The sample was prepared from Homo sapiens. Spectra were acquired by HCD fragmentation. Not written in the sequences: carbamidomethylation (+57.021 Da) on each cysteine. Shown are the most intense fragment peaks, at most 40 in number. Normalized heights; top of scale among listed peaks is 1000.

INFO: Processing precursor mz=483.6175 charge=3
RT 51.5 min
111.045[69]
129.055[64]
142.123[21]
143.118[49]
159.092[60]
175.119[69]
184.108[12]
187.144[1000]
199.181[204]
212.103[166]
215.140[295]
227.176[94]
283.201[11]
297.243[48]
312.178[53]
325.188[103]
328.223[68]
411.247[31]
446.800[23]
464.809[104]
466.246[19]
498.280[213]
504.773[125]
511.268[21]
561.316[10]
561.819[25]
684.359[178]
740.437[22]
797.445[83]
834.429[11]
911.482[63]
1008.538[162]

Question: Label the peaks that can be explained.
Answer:
175.119 y1
312.178 y2
411.247 y3
498.280 y4
684.359 y5
797.445 y6
911.482 y7
1008.538 y8
504.773 y8^2
561.316 y9^2
215.140 b2
328.223 b3
187.144 a2
184.108 PN-CO internal
199.181 LI-CO internal
212.103 PN internal
227.176 LI internal
325.188 LPN internal
511.268 PNLW internal
159.092 immonium W

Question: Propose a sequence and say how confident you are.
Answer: TLILPNLWSVHR, probability 99%

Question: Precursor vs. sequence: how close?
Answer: +0.5 ppm, based on a calculated m/z of 483.6173.